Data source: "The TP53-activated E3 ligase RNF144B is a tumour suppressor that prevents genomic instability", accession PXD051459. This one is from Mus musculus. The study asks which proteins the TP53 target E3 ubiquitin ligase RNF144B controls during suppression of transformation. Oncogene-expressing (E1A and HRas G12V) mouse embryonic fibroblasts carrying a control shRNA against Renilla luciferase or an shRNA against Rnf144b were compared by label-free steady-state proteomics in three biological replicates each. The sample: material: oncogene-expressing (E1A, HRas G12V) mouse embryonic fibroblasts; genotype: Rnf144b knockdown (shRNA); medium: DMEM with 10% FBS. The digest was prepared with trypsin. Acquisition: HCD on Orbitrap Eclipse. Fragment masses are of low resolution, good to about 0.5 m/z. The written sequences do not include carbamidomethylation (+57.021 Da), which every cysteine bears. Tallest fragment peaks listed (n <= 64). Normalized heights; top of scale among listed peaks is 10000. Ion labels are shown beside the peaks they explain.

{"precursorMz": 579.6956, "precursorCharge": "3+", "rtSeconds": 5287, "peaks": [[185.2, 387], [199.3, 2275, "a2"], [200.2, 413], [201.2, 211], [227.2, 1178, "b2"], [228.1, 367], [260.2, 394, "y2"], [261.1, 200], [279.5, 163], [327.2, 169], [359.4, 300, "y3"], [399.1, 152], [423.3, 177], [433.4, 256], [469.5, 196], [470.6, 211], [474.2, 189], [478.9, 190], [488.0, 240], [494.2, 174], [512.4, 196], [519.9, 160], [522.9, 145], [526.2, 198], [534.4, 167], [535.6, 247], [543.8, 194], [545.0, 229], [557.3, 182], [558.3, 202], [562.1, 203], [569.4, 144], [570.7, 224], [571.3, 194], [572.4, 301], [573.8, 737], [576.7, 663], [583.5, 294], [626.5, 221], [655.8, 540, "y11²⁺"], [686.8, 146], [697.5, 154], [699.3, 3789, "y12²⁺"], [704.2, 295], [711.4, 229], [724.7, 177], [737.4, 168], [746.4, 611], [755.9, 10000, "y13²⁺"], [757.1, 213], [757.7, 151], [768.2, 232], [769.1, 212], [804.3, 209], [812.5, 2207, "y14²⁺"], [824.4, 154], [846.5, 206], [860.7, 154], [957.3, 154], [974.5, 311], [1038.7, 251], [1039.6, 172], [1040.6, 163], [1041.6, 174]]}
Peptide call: ILISLRPQELVDVIK picked at isotope +1
Reliability: fairly confident
Also possible: LLNLDKNLLQSIPKK [doubtful]
Elemental formula: C80H142N20O22; Theoretical neutral mass: 1735.0608 Da; Bond coverage: 6 of 14; Observed mass: 1736.065 Da (M+1 peak)